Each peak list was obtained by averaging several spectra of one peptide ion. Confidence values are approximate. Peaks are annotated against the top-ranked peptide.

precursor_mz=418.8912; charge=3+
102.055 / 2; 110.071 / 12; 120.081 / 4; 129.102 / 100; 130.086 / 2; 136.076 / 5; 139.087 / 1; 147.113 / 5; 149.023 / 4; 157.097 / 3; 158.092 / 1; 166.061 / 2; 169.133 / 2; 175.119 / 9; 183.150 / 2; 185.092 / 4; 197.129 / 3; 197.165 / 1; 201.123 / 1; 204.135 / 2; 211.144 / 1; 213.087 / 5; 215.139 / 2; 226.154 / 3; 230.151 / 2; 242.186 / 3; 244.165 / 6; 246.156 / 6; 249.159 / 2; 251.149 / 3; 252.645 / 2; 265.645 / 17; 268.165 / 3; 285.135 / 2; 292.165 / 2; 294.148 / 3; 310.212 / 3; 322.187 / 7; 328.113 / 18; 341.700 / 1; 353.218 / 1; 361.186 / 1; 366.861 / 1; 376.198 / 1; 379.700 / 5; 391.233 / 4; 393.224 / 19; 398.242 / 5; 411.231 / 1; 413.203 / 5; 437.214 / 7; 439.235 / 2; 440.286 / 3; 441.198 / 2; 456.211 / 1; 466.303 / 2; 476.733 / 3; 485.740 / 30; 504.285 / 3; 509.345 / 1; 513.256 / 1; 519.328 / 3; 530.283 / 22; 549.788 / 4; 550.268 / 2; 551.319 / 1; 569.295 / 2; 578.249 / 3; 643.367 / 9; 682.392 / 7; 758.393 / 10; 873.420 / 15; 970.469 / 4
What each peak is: 110.071: imm H; 120.081: imm F; 129.102: a1; 157.097: b1; 158.092: y1-NH3; 175.119: y1; 185.092: PD-CO internal; 213.087: PD internal; 226.154: KP internal; 246.156: y2; 251.149: IH internal; 265.645: y4(2+); 268.165: b2-NH3; 285.135: HF internal; 322.187: y5(2+); 328.113: PDD internal; 366.861: y9(3+); 376.198: y3-NH3; 379.700: y6(2+); 393.224: y3; 437.214: y7(2+); 441.198: PDDI internal; 456.211: KPDD internal; 476.733: y8-H2O(2+); 485.740: y8(2+); 513.256: y4-NH3; 530.283: y4; 549.788: y9(2+); 578.249: PDDIH internal; 643.367: y5; 758.393: y6; 873.420: y7; 970.469: y8
Best candidate: [Carbamyl]-IKPDDIHFAR
Probability: 0.98
Other contenders: nothing close
Molecular formula: C56H87N17O16 | Monoisotopic mass: 1253.6517 Da | Intensity explained: 76% | Taxon: Escherichia coli

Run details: Organism(s): Escherichia coli. How were the ions fragmented? By HCD.